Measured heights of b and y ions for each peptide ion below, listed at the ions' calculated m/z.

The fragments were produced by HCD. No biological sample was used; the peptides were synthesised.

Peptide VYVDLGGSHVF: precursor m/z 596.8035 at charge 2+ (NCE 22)
166.086  128 "y1",
263.139  866 "b2",
265.155  38 "y2",
362.207  165 "b3",
402.214  30 "y3",
464.730  38 "b9++",
465.738  92 "y9++",
477.234  136 "b4",
489.246  24 "y4",
514.264  60 "b10++",
546.267  110 "y5",
547.269  103 "y10++",
590.318  149 "b5",
603.289  573 "y6",
647.340  35 "b6",
716.373  206 "y7",
791.393  11 "b8",
831.400  641 "y8",
928.452  56 "b9",
930.468  999 "y9",
1027.521  35 "b10",
1093.531  106 "y10"

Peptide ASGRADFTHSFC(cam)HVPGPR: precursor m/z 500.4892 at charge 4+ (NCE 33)
159.076  29 "b2",
175.119  94 "y1",
213.627  118 "y4++",
272.172  48 "y2",
329.193  64 "y3",
426.246  999 "y4",
472.223  65 "b9++",
492.214  15 "b13+++",
515.739  105 "b10++",
525.314  47 "y5",
528.756  19 "y9++",
558.263  94 "b6",
589.273  45 "b11++",
662.373  21 "y6",
669.288  247 "b12++",
705.331  35 "b7",
737.818  87 "b13++",
806.379  70 "b8",
822.404  21 "y7",
943.438  38 "b9",
1030.470  19 "b10",
1177.538  22 "b11",
1337.569  26 "b12"

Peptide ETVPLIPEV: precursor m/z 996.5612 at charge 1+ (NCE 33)
231.098  56 "b2",
247.129  55 "y2",
330.166  122 "b3",
344.182  999 "y3",
427.219  142 "b4",
457.266  128 "y4",
540.303  117 "b5",
653.387  40 "b6",
667.403  40 "y6"